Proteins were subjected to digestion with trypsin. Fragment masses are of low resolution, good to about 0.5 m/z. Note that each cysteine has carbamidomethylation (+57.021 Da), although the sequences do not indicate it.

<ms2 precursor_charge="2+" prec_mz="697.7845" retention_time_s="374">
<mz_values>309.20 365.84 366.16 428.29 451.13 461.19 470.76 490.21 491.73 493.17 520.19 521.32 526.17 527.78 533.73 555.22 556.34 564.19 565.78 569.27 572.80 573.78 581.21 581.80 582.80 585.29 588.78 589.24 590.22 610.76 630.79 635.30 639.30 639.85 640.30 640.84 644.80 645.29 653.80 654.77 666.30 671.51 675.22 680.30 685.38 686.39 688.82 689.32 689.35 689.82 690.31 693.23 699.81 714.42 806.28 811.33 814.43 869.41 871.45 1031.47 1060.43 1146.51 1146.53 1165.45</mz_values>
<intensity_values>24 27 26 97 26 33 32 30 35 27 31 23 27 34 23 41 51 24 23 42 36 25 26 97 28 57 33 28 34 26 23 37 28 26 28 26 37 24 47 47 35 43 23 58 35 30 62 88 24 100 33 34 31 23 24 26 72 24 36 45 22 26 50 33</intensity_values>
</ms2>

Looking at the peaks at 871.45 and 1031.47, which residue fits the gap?
For a gap of 160.02, the match is cysteine (C) with carbamidomethylation, with residue mass 160.03.

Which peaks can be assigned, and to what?
y5 581.21 | y10 1165.45 | b4 428.29 | b5 +Q 556.34 | b6 +E 685.38 | b7 +E 814.43 | b8 +G 871.45 | b9 +C 1031.47 | y5-NH3 564.19 | b3-H2O 309.20 | p-H2O++ 688.82

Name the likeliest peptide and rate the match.
KTPTQEEGCNCA
Probability correct: 0.99

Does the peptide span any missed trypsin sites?
missed=1; after K1.